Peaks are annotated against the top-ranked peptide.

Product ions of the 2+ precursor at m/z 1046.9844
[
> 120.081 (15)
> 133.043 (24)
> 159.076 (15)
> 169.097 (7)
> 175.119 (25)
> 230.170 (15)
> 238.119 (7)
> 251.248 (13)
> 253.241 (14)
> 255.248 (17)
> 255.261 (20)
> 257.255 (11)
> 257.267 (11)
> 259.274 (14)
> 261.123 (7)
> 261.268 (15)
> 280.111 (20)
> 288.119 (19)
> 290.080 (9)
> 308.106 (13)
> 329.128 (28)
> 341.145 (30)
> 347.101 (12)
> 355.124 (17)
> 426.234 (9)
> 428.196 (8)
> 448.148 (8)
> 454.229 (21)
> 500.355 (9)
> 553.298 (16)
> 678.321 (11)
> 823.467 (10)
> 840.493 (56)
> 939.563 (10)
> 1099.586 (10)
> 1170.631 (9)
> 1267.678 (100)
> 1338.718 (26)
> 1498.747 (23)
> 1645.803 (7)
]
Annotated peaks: y1 +R = 175.119, y4 +IVL = 500.355, y8 = 840.493, y9 +V = 939.563, y10 +C(+57.02) = 1099.586, y11 +A = 1170.631, y12 +P = 1267.678, y13 +A = 1338.718, y14 +C(+57.02) = 1498.747, y15 +F = 1645.803, b2 +TG = 159.076, b3 +E = 288.119, b4 +C(+57.02) = 448.148, y8-NH3 = 823.467, int AP = 169.097, int C(+57.02)F-CO = 280.111, int EC(+57.02) = 290.080, int C(+57.02)F = 308.106, int C(+57.02)AP = 329.128, int PGGE = 341.145, int GEC(+57.02) = 347.101, int PAC(+57.02)V = 428.196, int PGGEI = 454.229, int PGGEIV = 553.298, F immonium = 120.081, C(cam) immonium = 133.043
Assignment: TGEC(+57.02)FC(+57.02)APAC(+57.02)VPGGEIVLR
Assignment confidence: confident, 99%
Precursor mass error: +0.1 ppm
Intensity explained: 75%
Backbone bonds with an ion: 12 of 18
Species: Mytilus galloprovincialis

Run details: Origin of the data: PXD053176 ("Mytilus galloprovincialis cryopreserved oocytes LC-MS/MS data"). The sample comes from Mytilus galloprovincialis. Conditions of this sample: material: oocytes; multiplexed conditions: seawater control, DMSO 1.5 M, ethylene glycol 1.5 M, each cryoprotectant with flash freezing or monitored slow freezing; fraction: 3. The peptides come from proteins digested with trypsin. Source instrument: LTQ Orbitrap Elite.